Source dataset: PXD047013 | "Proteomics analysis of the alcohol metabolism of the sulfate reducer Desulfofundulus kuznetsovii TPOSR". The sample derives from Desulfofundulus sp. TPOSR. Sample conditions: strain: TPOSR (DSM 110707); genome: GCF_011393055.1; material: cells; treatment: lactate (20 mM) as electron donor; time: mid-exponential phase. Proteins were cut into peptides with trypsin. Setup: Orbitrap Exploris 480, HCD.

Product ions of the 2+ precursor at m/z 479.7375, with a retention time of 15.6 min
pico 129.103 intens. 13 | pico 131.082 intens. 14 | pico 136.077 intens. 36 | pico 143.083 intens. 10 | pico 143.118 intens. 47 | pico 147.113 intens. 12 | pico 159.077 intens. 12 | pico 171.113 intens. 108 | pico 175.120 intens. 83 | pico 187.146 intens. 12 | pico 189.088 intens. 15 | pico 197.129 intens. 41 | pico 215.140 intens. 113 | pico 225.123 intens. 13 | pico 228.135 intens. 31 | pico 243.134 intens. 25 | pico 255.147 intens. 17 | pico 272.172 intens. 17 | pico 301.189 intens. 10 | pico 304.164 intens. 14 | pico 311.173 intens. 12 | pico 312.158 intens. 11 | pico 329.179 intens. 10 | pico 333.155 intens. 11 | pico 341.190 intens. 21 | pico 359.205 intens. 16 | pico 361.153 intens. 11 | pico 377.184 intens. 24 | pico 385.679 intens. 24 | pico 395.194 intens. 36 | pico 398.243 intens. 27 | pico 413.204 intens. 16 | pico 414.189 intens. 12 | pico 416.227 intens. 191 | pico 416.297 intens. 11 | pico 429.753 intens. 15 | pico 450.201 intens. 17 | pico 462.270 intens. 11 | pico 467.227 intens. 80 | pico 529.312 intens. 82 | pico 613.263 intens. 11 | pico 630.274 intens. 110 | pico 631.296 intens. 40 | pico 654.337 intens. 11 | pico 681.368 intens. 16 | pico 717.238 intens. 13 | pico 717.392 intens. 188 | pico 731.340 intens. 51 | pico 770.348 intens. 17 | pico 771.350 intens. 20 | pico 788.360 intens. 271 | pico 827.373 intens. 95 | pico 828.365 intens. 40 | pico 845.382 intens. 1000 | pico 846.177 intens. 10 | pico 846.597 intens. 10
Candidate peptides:
1. IGGTYYER [secure, 99%]
Modifications: none
Precursor mass error: +5.1 ppm
Share of listed intensity explained: 61%
Bond coverage: 6 of 7
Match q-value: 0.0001
Neutral mass: 957.460 Da
Order not fixed by the main ion series: T4-Y5
Matched peaks: 845.382 (y7) | 788.360 (y6) | 171.113 (b2) | 827.373 (y7-H2O) | 175.120 (y1) | 467.227 (y3) | 731.340 (y5) | 143.118 (a2) | 136.077 (imm Y) | 228.135 (b3) | 385.679 (y6-H2O 2+) | 450.201 (y3-NH3) | 770.348 (y6-H2O) | 131.082 (internal-GT-CO) | 304.164 (y2) | 159.077 (internal-GT) | 414.189 (y7-H2O 2+) | 311.173 (b4-H2O) | 613.263 (y4-NH3)